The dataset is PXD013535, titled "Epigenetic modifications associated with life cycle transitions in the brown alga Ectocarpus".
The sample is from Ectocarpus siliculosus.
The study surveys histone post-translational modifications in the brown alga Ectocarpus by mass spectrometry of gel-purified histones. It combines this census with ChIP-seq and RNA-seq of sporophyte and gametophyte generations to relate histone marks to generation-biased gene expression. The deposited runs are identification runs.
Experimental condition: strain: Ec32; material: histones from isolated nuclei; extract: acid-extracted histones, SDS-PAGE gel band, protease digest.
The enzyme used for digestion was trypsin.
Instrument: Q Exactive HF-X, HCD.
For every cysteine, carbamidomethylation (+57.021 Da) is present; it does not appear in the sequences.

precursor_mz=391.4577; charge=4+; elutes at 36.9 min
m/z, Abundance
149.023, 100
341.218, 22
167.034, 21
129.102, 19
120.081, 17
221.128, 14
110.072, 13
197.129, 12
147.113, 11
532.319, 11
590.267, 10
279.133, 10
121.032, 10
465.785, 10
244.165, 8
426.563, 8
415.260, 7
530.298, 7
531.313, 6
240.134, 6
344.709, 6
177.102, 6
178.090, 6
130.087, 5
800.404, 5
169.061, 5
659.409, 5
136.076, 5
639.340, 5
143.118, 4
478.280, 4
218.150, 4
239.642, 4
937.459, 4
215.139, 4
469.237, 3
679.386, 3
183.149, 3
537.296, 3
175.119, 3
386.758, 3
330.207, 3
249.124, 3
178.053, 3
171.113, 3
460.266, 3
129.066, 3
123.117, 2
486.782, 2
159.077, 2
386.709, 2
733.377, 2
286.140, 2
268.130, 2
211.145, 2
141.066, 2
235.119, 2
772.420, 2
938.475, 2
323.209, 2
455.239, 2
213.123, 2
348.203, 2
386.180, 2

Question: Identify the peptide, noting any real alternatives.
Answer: EGVGFNRDPIHPPK (0.99)

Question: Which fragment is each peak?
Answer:
m/z 110.07: imm(H)
m/z 120.08: imm(F)
m/z 129.10: y1-H2O
m/z 130.09: y1-NH3
m/z 147.11: y1
m/z 159.08: a2
m/z 169.06: b2-H2O
m/z 171.11: y3^2
m/z 239.64: y4^2
m/z 244.17: y2
m/z 268.13: b3-H2O
m/z 286.14: b3
m/z 323.21: y3-H2O
m/z 341.22: y3
m/z 344.71: y6^2
m/z 348.20: internal PIH
m/z 386.18: internal NRD
m/z 426.56: y11^3
m/z 460.27: y4-H2O
m/z 478.28: y4
m/z 537.30: y9^2
m/z 639.34: y11^2